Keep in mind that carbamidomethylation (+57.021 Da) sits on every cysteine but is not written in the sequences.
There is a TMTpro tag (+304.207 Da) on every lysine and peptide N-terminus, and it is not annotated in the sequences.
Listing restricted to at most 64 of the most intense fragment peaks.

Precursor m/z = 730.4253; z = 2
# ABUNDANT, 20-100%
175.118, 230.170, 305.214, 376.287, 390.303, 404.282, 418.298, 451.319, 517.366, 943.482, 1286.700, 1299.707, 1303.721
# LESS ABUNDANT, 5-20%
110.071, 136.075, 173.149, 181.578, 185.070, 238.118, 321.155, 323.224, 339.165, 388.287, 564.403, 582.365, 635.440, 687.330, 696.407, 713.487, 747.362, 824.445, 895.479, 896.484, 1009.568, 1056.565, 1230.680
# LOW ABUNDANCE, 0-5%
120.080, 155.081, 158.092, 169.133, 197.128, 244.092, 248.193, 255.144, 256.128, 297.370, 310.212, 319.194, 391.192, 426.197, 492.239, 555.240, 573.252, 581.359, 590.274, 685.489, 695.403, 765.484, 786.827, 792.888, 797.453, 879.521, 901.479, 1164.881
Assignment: VIPVPGTTSER, 0.99
PTMs: only the fixed ones | Calculated mass: 1458.8367 Da | Intensity explained: 36% | Backbone bonds with an ion: 6 of 10 | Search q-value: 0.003 | From protein: Mitochondrial inner membrane m-AAA protease component AFG3L1 (Afg3l1, Q920A7) | Protein positions: 193-203 | Protein's organism: Mus musculus | Measured neutral mass: 1458.836 Da | Order taken from the database: P3-V4, P5-T7, S9-E10
Fragment assignments: 158.092 -> y1-NH3; 175.118 -> y1; 238.118 -> internal PGT-H2O; 256.128 -> internal PGT; 305.214 -> whole tag; 310.212 -> internal IPV; 376.287 -> a1; 391.192 -> y3; 404.282 -> b1; 492.239 -> y4; 517.366 -> b2; 573.252 -> internal PGTTSE; 685.489 -> a4; 713.487 -> b4; 747.362 -> y7; 943.482 -> y9; 1056.565 -> y10

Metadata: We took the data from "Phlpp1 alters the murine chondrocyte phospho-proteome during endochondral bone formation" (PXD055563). The biological material was derived from Mus musculus. Sample conditions: material: chondrocytes; extract: total protein (unenriched); fraction: 10. The proteins had been digested by trypsin. Note that the instrument was Orbitrap Fusion Lumos.